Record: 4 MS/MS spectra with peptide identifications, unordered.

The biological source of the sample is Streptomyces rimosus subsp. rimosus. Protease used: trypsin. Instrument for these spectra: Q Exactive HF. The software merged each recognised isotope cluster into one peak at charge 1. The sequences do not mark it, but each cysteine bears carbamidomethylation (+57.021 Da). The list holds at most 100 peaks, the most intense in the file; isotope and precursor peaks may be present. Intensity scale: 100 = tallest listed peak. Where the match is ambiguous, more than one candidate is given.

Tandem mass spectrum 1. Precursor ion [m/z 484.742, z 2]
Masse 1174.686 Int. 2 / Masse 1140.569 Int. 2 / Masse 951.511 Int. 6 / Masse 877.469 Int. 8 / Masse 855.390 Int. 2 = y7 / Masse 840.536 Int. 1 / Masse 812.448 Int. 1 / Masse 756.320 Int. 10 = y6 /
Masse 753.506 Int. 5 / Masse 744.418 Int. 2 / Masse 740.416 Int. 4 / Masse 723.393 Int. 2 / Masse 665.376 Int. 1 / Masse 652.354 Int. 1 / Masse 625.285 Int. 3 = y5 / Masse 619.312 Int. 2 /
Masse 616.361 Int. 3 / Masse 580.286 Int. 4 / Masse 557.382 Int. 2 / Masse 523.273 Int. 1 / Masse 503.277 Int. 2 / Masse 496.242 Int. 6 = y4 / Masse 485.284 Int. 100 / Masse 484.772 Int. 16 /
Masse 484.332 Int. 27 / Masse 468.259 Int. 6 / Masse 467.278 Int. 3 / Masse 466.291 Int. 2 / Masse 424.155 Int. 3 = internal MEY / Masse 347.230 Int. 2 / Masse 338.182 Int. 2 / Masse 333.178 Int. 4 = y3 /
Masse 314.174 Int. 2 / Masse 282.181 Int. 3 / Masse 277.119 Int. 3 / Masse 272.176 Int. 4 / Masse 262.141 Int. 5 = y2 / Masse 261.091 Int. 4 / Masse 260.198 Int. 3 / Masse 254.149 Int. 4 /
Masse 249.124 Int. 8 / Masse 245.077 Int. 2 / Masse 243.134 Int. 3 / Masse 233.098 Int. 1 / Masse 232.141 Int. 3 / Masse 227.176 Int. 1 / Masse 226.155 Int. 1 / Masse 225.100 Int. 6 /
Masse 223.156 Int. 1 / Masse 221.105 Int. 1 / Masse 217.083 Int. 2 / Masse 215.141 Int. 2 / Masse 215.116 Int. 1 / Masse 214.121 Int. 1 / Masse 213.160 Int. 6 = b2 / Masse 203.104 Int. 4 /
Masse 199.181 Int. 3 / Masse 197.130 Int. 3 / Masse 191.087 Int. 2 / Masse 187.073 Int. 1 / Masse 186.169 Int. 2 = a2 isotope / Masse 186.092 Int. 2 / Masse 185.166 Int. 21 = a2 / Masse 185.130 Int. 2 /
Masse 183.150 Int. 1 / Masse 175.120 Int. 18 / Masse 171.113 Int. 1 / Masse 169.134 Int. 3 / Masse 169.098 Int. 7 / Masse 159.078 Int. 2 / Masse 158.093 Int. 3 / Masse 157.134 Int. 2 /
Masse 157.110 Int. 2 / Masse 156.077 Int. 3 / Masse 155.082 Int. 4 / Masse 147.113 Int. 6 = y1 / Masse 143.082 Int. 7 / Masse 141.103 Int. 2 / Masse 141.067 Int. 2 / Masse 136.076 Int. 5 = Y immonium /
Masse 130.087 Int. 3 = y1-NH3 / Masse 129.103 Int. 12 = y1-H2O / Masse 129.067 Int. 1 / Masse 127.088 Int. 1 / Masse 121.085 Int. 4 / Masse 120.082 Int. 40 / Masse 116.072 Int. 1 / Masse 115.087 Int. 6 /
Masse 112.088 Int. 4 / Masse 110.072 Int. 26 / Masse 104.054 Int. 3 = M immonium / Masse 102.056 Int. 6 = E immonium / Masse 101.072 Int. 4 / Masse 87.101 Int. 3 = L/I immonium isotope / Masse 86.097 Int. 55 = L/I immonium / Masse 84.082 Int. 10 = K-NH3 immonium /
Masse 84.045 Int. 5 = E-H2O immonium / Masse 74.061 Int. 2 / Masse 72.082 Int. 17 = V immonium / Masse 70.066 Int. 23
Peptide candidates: {"LVMEYADK": "99%"}
Elemental formula: C43H69N9O14S; Bond coverage: 7 of 7; Organism: Streptomyces rimosus

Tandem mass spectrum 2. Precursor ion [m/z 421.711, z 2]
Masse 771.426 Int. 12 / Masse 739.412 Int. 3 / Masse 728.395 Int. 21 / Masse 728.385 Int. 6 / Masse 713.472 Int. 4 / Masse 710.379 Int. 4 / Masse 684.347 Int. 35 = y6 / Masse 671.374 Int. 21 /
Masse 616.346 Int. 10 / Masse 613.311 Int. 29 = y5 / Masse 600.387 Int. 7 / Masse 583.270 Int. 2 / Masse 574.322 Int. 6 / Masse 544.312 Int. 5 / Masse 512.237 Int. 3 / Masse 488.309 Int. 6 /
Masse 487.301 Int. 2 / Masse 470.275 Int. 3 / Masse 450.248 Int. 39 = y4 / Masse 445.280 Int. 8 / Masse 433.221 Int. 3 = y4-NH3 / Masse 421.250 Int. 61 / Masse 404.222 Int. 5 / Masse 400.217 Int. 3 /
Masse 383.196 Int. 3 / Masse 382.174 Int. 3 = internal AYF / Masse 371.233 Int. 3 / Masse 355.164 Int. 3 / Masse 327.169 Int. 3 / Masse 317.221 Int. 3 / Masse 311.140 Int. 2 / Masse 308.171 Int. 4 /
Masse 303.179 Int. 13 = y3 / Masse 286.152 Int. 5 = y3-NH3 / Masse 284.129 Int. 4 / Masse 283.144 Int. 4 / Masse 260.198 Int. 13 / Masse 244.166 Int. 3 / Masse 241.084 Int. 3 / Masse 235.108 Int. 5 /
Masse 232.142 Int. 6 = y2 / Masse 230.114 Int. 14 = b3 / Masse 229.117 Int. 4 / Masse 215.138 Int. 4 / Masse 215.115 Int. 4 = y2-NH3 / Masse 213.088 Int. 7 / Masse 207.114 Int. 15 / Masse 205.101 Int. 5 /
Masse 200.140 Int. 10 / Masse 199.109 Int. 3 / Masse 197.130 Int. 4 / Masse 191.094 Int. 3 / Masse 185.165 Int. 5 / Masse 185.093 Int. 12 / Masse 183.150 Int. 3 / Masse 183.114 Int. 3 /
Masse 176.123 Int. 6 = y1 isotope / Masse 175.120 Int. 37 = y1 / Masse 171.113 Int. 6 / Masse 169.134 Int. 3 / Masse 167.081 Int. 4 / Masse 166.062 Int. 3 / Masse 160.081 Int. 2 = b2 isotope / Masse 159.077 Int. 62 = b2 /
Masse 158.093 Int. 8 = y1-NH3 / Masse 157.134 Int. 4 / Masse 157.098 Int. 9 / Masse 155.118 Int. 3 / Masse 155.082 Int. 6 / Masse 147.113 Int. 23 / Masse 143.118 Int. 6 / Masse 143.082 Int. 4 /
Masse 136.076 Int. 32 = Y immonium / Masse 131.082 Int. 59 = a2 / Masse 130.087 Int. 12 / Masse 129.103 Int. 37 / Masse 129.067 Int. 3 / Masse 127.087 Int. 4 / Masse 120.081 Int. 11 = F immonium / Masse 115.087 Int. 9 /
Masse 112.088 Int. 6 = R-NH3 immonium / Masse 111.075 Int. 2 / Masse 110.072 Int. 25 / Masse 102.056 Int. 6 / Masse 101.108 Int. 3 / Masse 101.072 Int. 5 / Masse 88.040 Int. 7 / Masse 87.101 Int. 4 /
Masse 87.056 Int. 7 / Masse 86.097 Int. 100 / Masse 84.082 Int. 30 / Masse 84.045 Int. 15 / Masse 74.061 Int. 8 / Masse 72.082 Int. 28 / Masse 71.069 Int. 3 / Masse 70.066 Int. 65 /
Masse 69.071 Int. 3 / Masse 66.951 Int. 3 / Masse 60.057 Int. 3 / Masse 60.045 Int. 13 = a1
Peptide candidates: {"SAAYFAGR": "99%"}
Elemental formula: C38H55N11O11; Bond coverage: 6 of 7; Organism: Streptomyces rimosus

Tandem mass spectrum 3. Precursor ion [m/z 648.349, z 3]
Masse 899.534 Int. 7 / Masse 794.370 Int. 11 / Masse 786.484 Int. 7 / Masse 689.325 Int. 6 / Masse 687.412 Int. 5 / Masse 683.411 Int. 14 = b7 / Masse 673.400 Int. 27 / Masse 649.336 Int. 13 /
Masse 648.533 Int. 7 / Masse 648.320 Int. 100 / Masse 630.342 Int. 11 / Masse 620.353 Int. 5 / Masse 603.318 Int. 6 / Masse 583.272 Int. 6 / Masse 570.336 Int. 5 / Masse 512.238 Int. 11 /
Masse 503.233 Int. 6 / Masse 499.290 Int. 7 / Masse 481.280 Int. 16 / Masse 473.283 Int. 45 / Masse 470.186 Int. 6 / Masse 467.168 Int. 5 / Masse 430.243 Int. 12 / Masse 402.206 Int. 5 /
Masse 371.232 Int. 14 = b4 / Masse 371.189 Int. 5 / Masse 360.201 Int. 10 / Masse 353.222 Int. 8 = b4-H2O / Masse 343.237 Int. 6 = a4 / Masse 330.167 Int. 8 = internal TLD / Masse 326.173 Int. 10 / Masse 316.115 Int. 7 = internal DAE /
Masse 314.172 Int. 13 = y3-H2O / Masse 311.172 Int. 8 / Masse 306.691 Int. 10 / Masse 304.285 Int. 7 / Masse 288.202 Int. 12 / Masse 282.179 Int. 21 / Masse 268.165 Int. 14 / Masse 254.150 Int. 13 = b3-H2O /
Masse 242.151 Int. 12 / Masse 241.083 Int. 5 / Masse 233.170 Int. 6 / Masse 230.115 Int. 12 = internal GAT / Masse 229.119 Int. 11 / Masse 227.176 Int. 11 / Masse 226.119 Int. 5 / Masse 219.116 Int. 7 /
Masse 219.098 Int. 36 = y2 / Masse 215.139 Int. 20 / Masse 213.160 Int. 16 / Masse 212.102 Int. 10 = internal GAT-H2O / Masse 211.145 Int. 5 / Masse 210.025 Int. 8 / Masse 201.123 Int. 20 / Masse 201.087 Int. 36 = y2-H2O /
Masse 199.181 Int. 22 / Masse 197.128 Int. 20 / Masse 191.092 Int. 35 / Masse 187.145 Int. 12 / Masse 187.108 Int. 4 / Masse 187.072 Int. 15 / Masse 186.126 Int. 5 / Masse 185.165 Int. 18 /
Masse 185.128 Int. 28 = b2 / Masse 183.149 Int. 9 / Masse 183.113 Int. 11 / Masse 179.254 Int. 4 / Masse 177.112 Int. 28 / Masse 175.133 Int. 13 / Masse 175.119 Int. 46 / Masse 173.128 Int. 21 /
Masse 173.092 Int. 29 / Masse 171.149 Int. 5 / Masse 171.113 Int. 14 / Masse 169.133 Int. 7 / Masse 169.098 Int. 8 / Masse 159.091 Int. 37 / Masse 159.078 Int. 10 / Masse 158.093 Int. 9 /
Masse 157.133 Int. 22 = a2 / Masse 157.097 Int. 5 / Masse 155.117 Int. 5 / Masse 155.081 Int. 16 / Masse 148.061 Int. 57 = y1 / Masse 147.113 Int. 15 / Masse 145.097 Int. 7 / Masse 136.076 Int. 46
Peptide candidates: {"IASVLQAVGATLDAEATLAE": "90%"}
Elemental formula: C84H143N21O31; Bond coverage: 5 of 19; Organism: Streptomyces rimosus

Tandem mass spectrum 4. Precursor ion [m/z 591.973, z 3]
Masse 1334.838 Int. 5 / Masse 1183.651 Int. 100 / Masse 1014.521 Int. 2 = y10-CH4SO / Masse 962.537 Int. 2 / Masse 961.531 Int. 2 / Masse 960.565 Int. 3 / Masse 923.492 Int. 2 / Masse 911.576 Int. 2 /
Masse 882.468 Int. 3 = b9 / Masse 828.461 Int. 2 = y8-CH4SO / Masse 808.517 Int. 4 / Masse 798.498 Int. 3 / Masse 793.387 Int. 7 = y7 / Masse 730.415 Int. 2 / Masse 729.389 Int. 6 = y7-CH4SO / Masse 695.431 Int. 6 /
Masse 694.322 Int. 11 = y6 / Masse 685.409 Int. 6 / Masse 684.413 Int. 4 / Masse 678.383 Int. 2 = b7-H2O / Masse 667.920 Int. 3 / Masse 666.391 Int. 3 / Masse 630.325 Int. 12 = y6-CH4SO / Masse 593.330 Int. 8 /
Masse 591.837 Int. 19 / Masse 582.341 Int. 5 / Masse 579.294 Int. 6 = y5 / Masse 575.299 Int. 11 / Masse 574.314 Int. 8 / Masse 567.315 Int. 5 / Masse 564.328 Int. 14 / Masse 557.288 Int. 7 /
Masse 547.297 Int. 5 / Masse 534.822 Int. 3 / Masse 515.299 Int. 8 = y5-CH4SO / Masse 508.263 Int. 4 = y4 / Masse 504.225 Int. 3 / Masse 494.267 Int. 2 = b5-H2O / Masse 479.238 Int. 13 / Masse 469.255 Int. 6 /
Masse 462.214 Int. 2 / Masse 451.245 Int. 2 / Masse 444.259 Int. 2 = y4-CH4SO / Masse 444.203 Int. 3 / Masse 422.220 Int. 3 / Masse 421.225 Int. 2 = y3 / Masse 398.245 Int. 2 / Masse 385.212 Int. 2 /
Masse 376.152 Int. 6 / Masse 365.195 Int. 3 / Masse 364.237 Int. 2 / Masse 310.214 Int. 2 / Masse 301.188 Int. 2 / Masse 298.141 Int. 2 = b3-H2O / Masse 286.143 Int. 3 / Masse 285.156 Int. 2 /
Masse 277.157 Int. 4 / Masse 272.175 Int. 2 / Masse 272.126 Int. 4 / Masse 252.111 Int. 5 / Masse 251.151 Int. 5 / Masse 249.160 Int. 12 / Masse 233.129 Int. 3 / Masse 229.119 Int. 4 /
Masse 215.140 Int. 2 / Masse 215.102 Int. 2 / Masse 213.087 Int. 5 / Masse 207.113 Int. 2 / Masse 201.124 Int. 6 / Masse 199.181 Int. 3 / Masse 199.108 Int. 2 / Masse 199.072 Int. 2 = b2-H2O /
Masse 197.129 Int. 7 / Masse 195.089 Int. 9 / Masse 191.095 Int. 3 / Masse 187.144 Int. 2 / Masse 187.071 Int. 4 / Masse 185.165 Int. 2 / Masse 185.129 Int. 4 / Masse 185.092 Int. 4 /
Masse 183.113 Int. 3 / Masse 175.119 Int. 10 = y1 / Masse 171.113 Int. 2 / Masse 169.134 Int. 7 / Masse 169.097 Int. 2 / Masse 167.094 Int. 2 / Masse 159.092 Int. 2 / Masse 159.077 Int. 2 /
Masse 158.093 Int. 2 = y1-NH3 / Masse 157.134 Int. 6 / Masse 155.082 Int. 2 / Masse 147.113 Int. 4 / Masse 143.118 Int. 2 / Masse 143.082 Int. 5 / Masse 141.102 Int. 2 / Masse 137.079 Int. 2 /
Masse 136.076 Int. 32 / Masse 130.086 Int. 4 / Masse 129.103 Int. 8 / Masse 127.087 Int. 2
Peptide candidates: {"ESVPVLAGEVVDASVM(+15.99)R": "90%"}
Elemental formula: C75H128N20O27S; Bond coverage: 7 of 16; Organism: Streptomyces rimosus